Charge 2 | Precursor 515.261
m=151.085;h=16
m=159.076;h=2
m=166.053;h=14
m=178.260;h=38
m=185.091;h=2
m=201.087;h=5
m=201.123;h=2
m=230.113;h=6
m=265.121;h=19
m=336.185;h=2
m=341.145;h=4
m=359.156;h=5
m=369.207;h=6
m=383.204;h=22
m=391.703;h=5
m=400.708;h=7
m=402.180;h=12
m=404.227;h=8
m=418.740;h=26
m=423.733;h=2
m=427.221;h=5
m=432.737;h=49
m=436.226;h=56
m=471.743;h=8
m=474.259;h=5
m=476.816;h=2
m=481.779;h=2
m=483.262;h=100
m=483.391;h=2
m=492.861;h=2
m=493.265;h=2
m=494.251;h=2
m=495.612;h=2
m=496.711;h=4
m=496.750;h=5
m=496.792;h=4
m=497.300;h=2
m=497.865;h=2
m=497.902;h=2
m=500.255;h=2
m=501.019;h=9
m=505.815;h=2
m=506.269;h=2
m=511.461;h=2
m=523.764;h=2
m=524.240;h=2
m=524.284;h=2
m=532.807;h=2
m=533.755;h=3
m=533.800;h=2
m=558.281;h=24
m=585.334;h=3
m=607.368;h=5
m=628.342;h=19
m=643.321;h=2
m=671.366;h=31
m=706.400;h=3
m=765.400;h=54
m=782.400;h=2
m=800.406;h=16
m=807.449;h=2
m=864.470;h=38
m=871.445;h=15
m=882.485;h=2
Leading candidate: SAAELRHVM[+15.9949], confident
Modified residues: oxidation on M9
Bonds covered: 8 of 8
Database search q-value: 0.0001
Measured neutral mass: 1028.507 Da
Order not shown by the fragments: none
Identified fragments: 166.053 [y1], 265.121 [y2], 402.180 [y3], 558.281 [y4], 671.366 [y5], 336.185 [y5^2], 800.406 [y6], 400.708 [y6^2], 871.445 [y7], 436.226 [y7^2], 471.743 [y8^2], 159.076 [b2], 230.113 [b3], 359.156 [b4], 628.342 [b6], 765.400 [b7], 383.204 [b7^2], 864.470 [b8], 432.737 [b8^2], 201.123 [y2-CH4SO], 607.368 [y5-CH4SO], 782.400 [y6-H2O], 391.703 [y6-H2O^2], 807.449 [y7-CH4SO], 404.227 [y7-CH4SO^2], 427.221 [y7-H2O^2], 341.145 [b4-H2O], 423.733 [b8-H2O^2], 483.262 [p-CH4SO^2], 201.087 [int. AE]

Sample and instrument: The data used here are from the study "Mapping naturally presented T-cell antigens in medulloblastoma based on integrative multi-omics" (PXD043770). The sample was prepared from Homo sapiens. Sample details: material: brain tumor tissue; clinical group: medulloblastoma; extract: HLA class I immunoprecipitation (W6/32). Measurement was carried out with no protease digestion. How were the spectra acquired? On Orbitrap Fusion Lumos, using CID.